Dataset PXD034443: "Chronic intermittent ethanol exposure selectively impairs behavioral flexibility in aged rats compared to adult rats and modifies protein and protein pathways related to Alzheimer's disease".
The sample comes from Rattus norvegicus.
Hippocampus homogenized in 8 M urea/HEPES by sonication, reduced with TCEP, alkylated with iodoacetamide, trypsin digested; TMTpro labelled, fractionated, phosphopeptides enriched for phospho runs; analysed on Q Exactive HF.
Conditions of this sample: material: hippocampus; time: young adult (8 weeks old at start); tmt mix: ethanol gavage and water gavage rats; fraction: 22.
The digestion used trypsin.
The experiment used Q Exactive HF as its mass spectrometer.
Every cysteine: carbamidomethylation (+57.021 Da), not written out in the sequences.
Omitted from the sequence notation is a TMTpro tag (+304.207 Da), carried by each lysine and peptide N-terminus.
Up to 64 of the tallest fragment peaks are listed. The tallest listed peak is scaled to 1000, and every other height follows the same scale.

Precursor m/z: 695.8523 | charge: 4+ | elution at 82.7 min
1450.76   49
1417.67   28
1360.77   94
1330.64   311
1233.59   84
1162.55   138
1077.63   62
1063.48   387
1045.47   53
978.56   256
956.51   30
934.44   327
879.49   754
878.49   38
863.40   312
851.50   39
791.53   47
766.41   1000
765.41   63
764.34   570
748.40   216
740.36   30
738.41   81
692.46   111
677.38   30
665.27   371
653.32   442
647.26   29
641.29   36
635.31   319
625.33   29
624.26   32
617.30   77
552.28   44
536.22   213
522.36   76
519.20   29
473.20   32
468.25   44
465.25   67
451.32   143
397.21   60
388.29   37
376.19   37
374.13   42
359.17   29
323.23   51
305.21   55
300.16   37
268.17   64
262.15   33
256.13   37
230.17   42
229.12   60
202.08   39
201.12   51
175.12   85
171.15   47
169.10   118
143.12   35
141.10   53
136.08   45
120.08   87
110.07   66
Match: CSTLLVVGDNSPAVEAVVECNSR (near certain)
Molecular formula: C109[13C]7H195N31[15N]2O41S2 | Theoretical neutral mass: 2779.3805 Da | Mass error: -0.2 ppm | Share of listed intensity explained: 86% | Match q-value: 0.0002 | Observed mass: 2779.380 Da | Stretches of unproven order: G8-N10
Peak assignments: 766.41 = b4, 879.49 = b5, 764.34 = y6, 653.32 = b3, 1063.48 = y9, 665.27 = y5, 934.44 = y8, 635.31 = b3-18, 863.40 = y7, 1330.64 = y12, 978.56 = b6, 748.40 = b4-18, 536.22 = y4, 1162.55 = y10, 169.10 = internal-PA, 175.12 = y1, 1233.59 = y11, 738.41 = a4, 617.30 = y11^2+, 465.25 = b1, 268.17 = internal-PAV, 1077.63 = b7, 229.12 = internal-VE, 397.21 = internal-PAVE, 305.21 = intact tag, 141.10 = internal-PA-28, 1045.47 = y9-18, 201.12 = internal-VE-28, 1450.76 = b11, 468.25 = internal-PAVEA, 552.28 = b2, 374.13 = internal-GDNS, 851.50 = a5, 202.08 = internal-NS, 300.16 = internal-AVE, 256.13 = internal-SPA, 376.19 = y3, 262.15 = y2, 647.26 = y5-18, 519.20 = y4-17, 359.17 = y3-17, 625.33 = a3, 1417.67 = y13